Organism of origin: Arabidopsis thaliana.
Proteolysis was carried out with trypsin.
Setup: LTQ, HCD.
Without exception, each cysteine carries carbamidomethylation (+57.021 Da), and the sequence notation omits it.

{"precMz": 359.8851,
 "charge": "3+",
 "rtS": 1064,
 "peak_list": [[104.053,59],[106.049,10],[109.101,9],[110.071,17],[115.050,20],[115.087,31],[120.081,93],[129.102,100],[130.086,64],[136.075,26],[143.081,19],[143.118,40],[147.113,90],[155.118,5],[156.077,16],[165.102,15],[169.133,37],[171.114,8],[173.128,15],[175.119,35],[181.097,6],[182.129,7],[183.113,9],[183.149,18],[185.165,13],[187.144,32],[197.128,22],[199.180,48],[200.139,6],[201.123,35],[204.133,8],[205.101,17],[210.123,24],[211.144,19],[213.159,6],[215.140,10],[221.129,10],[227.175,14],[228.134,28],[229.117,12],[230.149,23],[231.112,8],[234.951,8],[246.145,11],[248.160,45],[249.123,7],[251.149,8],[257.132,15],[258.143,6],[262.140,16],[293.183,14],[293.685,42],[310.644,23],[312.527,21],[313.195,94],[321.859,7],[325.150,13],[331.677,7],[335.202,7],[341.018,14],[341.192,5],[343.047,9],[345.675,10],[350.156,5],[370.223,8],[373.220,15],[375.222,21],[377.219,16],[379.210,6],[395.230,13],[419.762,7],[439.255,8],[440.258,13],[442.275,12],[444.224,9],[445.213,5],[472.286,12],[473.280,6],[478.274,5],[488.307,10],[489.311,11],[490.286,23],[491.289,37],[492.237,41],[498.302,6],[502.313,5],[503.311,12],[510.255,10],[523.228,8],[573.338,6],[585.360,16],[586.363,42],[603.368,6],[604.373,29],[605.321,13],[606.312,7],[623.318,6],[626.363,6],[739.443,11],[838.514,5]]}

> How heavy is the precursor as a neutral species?
M = (m/z − 1.00728) × 3 = 1076.633 Da.

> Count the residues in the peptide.
The peptide is 10 residues long.

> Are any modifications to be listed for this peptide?
None to report.

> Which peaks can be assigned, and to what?
m/z 147.113: y1 +K
m/z 248.160: y2 +T
m/z 498.302: y4 +HL
m/z 626.363: y5 +Q
m/z 739.443: y6 +L
m/z 370.223: y6^2+
m/z 838.514: y7 +V
m/z 419.762: y7^2+
m/z 312.527: y8^3+ +P
m/z 143.081: b2 +AA
m/z 129.102: y1-H2O
m/z 130.086: y1-NH3
m/z 230.149: y2-H2O
m/z 115.087: a2
m/z 110.071: imm(H)

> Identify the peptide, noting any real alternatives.
#1 AAPVLQHLTK - confident, 99%